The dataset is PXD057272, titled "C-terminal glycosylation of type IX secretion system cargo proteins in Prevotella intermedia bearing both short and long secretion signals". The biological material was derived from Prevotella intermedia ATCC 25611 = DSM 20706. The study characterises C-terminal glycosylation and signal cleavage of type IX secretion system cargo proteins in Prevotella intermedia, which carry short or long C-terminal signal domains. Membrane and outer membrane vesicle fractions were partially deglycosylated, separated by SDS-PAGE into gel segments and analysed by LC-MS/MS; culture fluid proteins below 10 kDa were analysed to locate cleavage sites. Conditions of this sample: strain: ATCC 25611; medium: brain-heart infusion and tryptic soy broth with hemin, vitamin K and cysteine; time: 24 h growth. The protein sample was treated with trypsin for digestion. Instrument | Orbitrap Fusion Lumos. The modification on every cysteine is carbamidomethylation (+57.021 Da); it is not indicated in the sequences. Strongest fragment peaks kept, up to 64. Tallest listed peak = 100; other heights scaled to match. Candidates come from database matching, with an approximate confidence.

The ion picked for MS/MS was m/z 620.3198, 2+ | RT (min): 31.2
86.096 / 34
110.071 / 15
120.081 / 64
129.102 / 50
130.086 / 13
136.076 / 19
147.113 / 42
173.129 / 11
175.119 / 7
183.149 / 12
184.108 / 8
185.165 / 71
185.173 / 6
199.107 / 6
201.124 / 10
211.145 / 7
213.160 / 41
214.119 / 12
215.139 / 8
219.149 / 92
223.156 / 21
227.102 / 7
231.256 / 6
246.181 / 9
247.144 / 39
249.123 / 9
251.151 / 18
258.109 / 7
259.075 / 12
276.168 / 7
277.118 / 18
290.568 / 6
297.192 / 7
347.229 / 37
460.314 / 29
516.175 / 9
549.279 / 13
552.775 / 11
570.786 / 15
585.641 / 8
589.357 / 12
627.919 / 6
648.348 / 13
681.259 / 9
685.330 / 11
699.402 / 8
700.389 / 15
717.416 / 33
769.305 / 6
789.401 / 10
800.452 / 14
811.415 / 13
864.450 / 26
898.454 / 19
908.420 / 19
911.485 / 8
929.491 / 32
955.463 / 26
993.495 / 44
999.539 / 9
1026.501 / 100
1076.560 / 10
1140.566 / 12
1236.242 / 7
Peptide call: VFEM[Oxidation]QEITVK
Est. probability: 0.99
Formula: C55H90N12O18S; Share of listed intensity explained: 54%; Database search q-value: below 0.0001; Measured neutral mass: 1238.625 Da
Assigned peaks: 86.096 imm. L/I, 120.081 imm. F, 129.102 y1-H2O, 130.086 y1-NH3, 147.113 y1, 173.129 internal TV-CO, 201.124 internal TV, 215.139 internal IT, 219.149 a2, 246.181 y2, 247.144 b2, 249.123 internal FE-CO, 258.109 internal QE, 277.118 internal FE, 347.229 y3, 460.314 y4, 570.786 y9++, 589.357 y5, 699.402 y6-H2O, 700.389 y6-NH3, 717.416 y6, 800.452 y7-CH4SO, 864.450 y7, 929.491 y8-CH4SO, 993.495 y8, 1076.560 y9-CH4SO, 1140.566 y9